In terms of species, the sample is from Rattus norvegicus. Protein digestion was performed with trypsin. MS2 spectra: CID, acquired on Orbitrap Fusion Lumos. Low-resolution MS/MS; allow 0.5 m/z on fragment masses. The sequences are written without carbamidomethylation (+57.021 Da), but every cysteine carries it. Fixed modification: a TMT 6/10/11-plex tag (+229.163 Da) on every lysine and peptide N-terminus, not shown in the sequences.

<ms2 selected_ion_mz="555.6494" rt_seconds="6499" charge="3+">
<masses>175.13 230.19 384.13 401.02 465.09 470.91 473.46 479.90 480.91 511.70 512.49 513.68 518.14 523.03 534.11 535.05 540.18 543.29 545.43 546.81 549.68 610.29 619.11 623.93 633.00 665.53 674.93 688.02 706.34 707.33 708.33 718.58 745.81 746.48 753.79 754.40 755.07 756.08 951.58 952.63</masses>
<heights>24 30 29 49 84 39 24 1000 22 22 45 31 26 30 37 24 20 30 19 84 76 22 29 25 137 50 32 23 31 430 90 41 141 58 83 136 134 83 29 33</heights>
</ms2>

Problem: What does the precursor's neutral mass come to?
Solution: That works out to 1663.926 Da: (m/z − 1.00728) × 3.

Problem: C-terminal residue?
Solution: Arginine, R.

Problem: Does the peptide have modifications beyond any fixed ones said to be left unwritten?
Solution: Nope.

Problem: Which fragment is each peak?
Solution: y6++ at 479.90, b5 at 707.33, b10++ at 745.81, b8++ at 633.00, b5 13C at 708.33, y3 at 401.02, y10++ at 674.93, y3-NH3 at 384.13, y1 at 175.13

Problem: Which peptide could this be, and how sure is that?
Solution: SAFGDLSKPER, probability 0.95